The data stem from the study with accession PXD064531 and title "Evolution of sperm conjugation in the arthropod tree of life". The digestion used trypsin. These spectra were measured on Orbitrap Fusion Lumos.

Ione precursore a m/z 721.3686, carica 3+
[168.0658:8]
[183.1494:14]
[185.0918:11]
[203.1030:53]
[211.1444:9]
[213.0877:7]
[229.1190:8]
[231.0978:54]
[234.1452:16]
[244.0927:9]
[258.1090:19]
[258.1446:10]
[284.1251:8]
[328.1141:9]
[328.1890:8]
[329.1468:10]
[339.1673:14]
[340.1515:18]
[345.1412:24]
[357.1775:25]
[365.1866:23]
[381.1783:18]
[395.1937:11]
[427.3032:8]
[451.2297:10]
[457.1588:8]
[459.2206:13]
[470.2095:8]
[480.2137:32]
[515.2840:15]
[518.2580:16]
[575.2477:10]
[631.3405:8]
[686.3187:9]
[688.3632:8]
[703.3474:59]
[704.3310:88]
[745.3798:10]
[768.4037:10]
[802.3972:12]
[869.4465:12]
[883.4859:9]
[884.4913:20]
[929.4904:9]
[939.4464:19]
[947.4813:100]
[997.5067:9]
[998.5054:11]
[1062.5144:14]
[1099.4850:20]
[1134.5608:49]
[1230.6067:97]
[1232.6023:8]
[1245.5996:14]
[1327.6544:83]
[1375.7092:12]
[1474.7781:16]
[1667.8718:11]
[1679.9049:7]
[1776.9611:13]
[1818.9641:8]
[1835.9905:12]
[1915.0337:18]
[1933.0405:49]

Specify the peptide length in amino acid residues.
It contains 18 residues.

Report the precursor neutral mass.
Neutral mass = 3 × (m/z − 1.00728) = 2161.084 Da.

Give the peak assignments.
mz,ion
518.2580,y4
631.3405,y5
768.4037,y6
869.4465,y7
997.5067,y8
1134.5608,y9
1375.7092,y11
688.3632,y11++
1474.7781,y12
231.0978,b2
258.1446,y2-NH3
1245.5996,y10-NH3
213.0877,b2-H2O
203.1030,a2
328.1890,internal DIV
345.1412,internal TQD
357.1775,internal QDI
998.5054,y8 iso1

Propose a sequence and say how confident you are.
TETQDIVLQHQTHINEQK, confident, 99%